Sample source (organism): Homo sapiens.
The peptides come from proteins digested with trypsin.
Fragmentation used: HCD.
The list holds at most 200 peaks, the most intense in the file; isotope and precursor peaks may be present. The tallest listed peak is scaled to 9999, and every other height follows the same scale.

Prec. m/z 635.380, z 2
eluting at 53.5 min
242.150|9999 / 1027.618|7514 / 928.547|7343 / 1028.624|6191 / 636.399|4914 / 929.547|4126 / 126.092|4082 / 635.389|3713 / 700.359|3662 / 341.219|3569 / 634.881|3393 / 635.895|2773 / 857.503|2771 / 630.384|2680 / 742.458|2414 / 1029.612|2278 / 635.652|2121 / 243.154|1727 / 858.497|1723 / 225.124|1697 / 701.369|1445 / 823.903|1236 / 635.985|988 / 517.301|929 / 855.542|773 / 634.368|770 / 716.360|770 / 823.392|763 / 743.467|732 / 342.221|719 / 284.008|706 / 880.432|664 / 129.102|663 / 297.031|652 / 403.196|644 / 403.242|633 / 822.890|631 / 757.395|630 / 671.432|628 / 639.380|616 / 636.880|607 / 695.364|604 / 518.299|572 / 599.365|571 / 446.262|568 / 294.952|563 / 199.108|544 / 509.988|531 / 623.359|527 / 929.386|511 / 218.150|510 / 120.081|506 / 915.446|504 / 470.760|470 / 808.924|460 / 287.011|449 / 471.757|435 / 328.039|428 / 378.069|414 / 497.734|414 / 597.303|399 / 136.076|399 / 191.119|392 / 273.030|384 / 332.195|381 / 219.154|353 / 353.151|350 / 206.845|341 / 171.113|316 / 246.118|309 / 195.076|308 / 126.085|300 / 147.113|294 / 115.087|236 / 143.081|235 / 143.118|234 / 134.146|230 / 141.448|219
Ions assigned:
y1 +K	147.113
y2 +A	218.150
y4 +EV	446.262
y5 +A	517.301
y6 +I	630.384
y8 +NI	857.503
y9 +A	928.547
y10 +V	1027.618
y1-H2O	129.102
int NII	341.219
int NII 13C	342.221
y9 13C	929.547
y10 13C	1028.624
Sequence: (carb)-AKVANIIAEVAK
Certainty: fairly high, 90%
Other contenders: AK(carb)VANIIAEVAK, very low, 10%
Mods: carbamylation on the N-terminus; Chemical formula: C56H100N16O17; Matched intensity: 34%; Bond coverage: 8 of 11; Taxon: Homo sapiens